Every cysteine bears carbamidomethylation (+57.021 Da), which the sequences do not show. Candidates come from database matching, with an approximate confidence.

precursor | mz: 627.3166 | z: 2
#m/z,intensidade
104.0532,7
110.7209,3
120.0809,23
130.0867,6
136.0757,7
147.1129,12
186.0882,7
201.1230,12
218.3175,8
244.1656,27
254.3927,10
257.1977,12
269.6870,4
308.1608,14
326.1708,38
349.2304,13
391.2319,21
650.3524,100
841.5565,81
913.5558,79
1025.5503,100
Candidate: (pyro)-QTLMFSATFPK (99%)
Calculated monoisotopic mass: 1252.6162 Da | Error: +2.0 ppm | Matched intensity: 42% | Cleavages seen: 5 of 10 | Precursor neutral mass: 1252.619 Da | Stretches of unproven order: Q1-L3, M4-F5, S6-T8
Assigned peaks:
104.0532  imm. M
120.0809  imm. F
130.0867  y1-NH3
147.1129  y1
244.1656  y2
308.1608  b3-H2O
326.1708  b3
391.2319  y3
650.3524  y6

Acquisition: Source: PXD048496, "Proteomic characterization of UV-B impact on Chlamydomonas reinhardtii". The sample is from Chlamydomonas reinhardtii. Sample details: material: cells, membrane-enriched pellet; treatment: UV-B; time: 16 h; medium: High Salt Medium. The digestion used trypsin. For these measurements the instrument was Q Exactive HF.